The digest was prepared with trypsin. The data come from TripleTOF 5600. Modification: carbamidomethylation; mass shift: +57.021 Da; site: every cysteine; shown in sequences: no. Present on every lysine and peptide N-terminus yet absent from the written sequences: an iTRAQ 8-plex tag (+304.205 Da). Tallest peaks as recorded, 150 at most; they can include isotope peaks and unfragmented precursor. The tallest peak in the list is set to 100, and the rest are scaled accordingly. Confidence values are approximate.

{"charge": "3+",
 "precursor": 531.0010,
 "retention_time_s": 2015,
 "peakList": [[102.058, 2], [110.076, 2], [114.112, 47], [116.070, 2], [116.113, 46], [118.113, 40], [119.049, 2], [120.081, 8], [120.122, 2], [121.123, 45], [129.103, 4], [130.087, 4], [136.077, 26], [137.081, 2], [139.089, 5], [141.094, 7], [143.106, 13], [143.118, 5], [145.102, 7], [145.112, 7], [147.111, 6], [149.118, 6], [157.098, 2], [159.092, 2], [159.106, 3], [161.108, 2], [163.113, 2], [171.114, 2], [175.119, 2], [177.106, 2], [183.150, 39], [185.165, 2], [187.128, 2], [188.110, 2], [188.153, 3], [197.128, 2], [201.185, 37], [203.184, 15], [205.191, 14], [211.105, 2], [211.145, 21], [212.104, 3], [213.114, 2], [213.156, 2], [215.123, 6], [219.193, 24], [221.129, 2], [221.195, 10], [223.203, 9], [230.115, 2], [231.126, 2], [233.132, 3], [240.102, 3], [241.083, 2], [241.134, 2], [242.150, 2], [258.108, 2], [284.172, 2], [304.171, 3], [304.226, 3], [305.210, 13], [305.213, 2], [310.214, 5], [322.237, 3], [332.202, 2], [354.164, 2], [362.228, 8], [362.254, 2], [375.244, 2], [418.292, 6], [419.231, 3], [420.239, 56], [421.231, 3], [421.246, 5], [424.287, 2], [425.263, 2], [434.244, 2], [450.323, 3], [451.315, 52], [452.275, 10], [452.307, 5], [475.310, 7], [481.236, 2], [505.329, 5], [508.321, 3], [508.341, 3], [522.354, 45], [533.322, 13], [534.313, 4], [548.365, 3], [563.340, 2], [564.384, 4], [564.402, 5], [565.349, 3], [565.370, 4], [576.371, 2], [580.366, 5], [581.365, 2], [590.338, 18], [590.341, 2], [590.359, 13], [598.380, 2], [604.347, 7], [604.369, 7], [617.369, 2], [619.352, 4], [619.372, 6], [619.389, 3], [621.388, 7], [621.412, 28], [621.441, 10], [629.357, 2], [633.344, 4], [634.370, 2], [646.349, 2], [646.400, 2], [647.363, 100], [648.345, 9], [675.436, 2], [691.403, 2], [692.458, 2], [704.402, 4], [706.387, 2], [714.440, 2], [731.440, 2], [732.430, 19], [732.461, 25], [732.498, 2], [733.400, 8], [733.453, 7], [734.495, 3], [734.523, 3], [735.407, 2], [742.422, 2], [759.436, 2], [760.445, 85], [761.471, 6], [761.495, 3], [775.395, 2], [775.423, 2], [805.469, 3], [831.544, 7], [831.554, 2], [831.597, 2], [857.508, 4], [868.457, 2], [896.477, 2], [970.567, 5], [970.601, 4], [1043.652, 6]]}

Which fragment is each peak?
451.315 y1
522.354 y2
621.412 y3
734.495 y4
831.554 y5
420.239 b1
533.322 b2
590.338 b3
647.363 b4
760.445 b5
857.508 b6
970.601 b7
629.357 b4-H2O
742.422 b5-H2O
505.329 a2
619.372 a4
185.165 internal-IV-CO
211.145 internal-LP
213.156 internal-IV
305.210 tag ion
114.112 tag reporter
116.113 tag reporter
118.113 tag reporter
120.122 tag reporter
121.123 tag reporter
421.246 b1+i

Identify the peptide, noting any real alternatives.
DLGGLPIVAK
Match confidence: secure, 99%